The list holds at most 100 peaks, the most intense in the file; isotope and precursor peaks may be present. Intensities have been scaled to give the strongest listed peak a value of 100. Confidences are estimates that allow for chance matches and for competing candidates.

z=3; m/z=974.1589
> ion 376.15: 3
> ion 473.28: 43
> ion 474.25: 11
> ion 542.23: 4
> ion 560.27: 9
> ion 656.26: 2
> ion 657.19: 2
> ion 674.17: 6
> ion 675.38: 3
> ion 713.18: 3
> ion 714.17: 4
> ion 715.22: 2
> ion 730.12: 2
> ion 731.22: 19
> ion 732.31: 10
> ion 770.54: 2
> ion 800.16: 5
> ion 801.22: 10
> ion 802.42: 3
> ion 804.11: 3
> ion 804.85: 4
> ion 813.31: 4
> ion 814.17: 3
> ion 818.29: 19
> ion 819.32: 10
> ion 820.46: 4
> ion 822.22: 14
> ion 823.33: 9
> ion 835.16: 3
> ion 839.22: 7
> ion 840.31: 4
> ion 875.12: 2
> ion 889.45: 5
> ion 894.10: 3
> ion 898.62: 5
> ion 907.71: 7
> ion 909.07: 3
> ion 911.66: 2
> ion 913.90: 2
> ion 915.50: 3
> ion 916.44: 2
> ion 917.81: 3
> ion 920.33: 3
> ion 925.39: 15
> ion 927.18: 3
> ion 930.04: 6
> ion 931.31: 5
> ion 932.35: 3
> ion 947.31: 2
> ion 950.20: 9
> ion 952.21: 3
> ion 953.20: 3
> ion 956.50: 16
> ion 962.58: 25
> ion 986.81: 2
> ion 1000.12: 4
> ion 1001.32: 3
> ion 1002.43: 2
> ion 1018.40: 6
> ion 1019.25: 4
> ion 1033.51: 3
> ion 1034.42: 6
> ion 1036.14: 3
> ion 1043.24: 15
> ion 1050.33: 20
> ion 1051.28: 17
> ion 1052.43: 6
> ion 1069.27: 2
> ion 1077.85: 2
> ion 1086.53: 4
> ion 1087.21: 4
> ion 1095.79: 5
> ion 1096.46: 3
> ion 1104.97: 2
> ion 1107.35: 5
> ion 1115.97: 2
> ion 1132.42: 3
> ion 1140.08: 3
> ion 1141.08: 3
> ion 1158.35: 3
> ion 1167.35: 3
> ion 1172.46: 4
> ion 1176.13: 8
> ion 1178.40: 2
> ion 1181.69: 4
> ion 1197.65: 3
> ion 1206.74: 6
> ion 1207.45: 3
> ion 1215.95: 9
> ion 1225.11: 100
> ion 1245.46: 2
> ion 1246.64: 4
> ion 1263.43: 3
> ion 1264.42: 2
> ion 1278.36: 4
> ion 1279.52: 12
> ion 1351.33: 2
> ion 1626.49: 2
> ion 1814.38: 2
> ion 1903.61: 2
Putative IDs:
  [+229.1629]-AQS[+79.9663]LIDLGSSSSTSSTASLSGNSPK[+229.1629] - 0.80
  [+229.1629]-AQSLIDLGS[+79.9663]SSSTSSTASLSGNSPK[+229.1629] - 0.05
  [+229.1629]-AQSLIDLGSS[+79.9663]SSTSSTASLSGNSPK[+229.1629] - 0.05
Precursor neutral mass: 2919.455 Da
Matched peaks under the best match: 376.15 = y1, 473.28 = y2, 474.25 = y2 13C, 542.23 = y3-H2O, 560.27 = y3, 656.26 = y4-H2O, 731.22 = y5, 732.31 = y5 13C, 801.22 = y6-NH3, 818.29 = y6, 819.32 = y6 13C, 822.22 = b5 or b14^2+, 920.33 = b6-NH3, 931.31 = y7, 932.35 = y7 13C, 1018.40 = y8, 1019.25 = y8 13C, 1050.33 = b7, 1096.46 = b9-H3PO4, 1107.35 = b8, 1197.65 = y23-H3PO4^2+, 1215.95 = b23-H2O^2+ or b23-NH3^2+, 1246.64 = y23^2+, 1263.43 = b10-H2O

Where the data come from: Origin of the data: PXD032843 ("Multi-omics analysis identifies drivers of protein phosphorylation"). The analysed material came from Mus musculus. Sample details: strain: Collaborative Cross strains (mixed in multiplex); material: liver; treatment: fasted 6 hours; extract: Fe-NTA phosphopeptide enrichment; multiplexed samples: male and female mice of 58 Collaborative Cross strains plus pooled reference. Digest: trypsin. Fragmentation mode: CID. The fragment scans are low resolution (about ±0.5 m/z).